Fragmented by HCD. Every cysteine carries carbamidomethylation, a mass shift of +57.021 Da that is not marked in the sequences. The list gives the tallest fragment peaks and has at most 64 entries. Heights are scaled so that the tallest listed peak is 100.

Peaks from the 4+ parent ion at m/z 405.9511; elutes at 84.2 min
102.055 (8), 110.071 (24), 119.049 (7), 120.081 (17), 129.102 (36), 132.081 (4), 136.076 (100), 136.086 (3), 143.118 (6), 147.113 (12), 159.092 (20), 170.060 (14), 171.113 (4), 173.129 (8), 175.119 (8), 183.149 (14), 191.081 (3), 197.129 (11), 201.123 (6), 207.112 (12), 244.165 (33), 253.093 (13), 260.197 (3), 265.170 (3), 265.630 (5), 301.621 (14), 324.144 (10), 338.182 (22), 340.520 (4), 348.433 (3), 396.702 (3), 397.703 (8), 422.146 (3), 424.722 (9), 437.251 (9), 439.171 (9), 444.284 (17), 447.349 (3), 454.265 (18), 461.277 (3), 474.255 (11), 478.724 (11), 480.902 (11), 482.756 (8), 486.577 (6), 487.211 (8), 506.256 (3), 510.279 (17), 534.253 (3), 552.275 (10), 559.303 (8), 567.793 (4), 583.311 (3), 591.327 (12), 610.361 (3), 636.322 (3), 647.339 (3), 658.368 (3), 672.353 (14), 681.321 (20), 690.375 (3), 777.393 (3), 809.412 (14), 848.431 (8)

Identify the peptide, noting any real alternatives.
YWHDPIKEDVYR, confident

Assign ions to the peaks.
136.076 imm. Y; 110.071 imm. H; 338.182 y2; 159.092 imm. W; 681.321 y5; 454.265 DPIK internal; 510.279 y8(2+); 301.621 b4(2+); 809.412 y6; 253.093 HD internal; 324.144 WH internal; 552.275 y4; 437.251 y3; 439.171 WHD internal; 175.119 y1; 102.055 imm. E; 487.211 b3; 486.577 y11(3+); 567.793 y9(2+); 340.520 y8(3+); 583.311 PIKED internal; 636.322 y10(2+); 396.702 y6-NH3(2+)

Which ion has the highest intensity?
m/z 136.076 corresponds to imm. Y, i.e. the immonium ion of tyrosine.

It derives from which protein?
Palmitoyl-protein thioesterase 1 (PPT1, P50897), residues 185 to 196.

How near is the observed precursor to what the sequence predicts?
Calculated m/z: 405.9506; error: +1.3 ppm.